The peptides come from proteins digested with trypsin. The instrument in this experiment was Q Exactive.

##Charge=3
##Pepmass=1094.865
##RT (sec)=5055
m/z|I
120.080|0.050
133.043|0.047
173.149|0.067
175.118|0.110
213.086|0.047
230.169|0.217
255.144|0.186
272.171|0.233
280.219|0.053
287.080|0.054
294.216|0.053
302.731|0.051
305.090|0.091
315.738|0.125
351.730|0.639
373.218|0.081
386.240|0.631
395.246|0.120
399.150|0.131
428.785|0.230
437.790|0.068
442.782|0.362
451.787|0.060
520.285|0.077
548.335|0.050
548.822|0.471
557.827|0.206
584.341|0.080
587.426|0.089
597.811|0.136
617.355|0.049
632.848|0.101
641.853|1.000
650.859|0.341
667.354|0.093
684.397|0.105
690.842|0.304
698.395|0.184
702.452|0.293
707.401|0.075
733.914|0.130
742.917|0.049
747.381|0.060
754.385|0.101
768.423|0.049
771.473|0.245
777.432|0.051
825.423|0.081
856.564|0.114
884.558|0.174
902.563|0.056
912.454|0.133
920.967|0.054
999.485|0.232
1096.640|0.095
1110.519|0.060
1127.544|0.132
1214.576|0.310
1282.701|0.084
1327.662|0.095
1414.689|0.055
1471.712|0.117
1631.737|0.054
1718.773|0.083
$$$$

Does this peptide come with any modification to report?
Yes, list a TMT 6/10/11-plex tag on the N-terminus, a TMT 6/10/11-plex tag on K1, phosphorylation on S3 and carbamidomethylation on C12.

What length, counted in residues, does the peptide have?
Residues: 26.

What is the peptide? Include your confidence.
[+229.1629]-K[+229.1629]DS[+79.9663]LPDADLASC[+57.0215]GSLSQSSASFFTPR
Assignment confidence: 99%
Alternatives: none in contention

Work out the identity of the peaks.
imm. F = 120.080, imm. C(cam) = 133.043, y1 = 175.118, int PD = 213.086, intact tag = 230.169, y2-NH3 = 255.144, y2 = 272.171, int SC[+57.0215]G-H2O = 287.080, b1^2 = 294.216, int SC[+57.0215]G = 305.090, b2^2 = 351.730, y3 = 373.218, b3-H3PO4^2 = 386.240, int PDAD = 399.150, b4-H3PO4^2 = 442.782, y4 = 520.285, b6-H3PO4^2 = 548.822, b7-H3PO4^2 = 584.341, b1 = 587.426, b6^2 = 597.811, b8-H3PO4^2 = 641.853, y5 = 667.354, b8^2 = 690.842, b9-H3PO4^2 = 698.395, b2 = 702.452, b10-H3PO4^2 = 733.914, b9^2 = 747.381, y6 = 754.385, b3-H3PO4 = 771.473, b11-H3PO4^2 = 777.432, y7 = 825.423, b4-H3PO4 = 884.558, y8 = 912.454, y9 = 999.485, b6-H3PO4 = 1096.640, y10-NH3 = 1110.519, y10 = 1127.544, y11 = 1214.576, b8-H3PO4 = 1282.701, y12 = 1327.662, y13 = 1414.689, y14 = 1471.712, y15 = 1631.737, y16 = 1718.773

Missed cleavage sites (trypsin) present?
The sequence shows 1: after K1.